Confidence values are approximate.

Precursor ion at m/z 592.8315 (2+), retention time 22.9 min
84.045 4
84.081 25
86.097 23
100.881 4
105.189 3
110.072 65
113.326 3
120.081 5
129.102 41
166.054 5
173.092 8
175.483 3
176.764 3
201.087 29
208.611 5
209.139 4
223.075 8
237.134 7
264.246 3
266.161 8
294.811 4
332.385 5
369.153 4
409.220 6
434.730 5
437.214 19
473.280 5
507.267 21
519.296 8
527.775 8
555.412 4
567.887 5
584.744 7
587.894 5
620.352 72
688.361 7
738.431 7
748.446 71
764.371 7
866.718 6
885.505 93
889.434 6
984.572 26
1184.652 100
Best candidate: AEVHKLGQRF, secure
Theoretical neutral mass: 1183.6462 Da
Precursor error: +1.9 ppm
Intensity explained: 77%
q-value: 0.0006
Protein match: Periplakin (PPL, O60437)
Residues: 702-711
Organism: Homo sapiens
Observed mass: 1183.648 Da
Stretches of unproven order: A1-E2, G7-F10
Labelled peaks:
  1184.652 parent
  885.505 y_7
  620.352 y_5
  748.446 y_6
  110.072 Imm-H
  201.087 b_2
  984.572 y_8
  84.081 Imm-K-NH3
  86.097 Imm-L/I
  507.267 y_4
  437.214 b_4
  173.092 a_2
  266.161 internal HK
  237.134 internal VH
  409.220 a_4
  120.081 Imm-F
  84.045 Imm-E-H2O
  209.139 internal VH-CO

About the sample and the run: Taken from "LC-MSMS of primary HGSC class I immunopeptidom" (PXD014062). Taxon: Homo sapiens. The sample: material: ovarian tumor tissue; clinical group: high-grade serous ovarian carcinoma; extract: MHC class I immunoprecipitated peptides (W6/32). These peptides were analyzed without prior protease digestion. The experiment used Q Exactive HF as its mass spectrometer.